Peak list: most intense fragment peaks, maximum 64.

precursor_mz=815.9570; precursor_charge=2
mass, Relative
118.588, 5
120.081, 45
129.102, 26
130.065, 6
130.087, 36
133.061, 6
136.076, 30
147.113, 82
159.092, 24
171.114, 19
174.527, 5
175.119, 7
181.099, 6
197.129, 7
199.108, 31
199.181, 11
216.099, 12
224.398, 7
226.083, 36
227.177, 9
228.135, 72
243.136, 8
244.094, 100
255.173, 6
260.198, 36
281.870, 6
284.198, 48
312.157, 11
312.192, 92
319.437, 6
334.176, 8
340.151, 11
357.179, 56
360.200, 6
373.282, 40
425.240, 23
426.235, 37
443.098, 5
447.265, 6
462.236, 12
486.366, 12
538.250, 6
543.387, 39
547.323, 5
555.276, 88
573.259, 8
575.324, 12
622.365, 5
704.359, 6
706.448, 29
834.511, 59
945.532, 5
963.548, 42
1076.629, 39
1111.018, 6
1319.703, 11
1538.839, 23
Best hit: [Formyl]-AVINELEGAYGLLIK [fairly confident, 90%]
Modifications: formylation on the N-terminus
Monoisotopic mass: 1629.8978 Da
Share of listed intensity explained: 80%
Backbone bonds with an ion: 12 of 14
From protein: glutamine--fructose-6-phosphate transaminase (isomerizing) (SMACR_00314, A0A8S9A5X9)
Taxon: Sordaria macrospora
Fragment matches: 244.094 = int NE, 312.192 = b3, 555.276 = b5, 147.113 = y1, 228.135 = int IN, 834.511 = y8, 357.179 = int INE, 284.198 = a3, 963.548 = y9, 373.282 = y3, 1076.629 = y10, 543.387 = y5, 426.235 = b4, 130.087 = y1-NH3, 226.083 = int NE-H2O, 260.198 = y2, 199.108 = b2, 136.076 = Y immonium, 706.448 = y6, 129.102 = y1-H2O, 171.114 = a2, 486.366 = y4, 216.099 = int NE-CO, 199.181 = int LL-CO, 227.177 = int LL, 243.136 = int EL, 334.176 = int YGL, 181.099 = b2-H2O, 538.250 = b5-NH3, 945.532 = y9-H2O

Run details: The biological source of the sample is Sordaria macrospora. Recorded for this sample: material: mycelium, biotin affinity-enriched proteins; medium: Biomalt maize medium. The proteins underwent trypsin digestion. Instrument: Q Exactive HF. Multiply charged fragments may be listed at their singly charged m/z, since the data were charge-deconvoluted.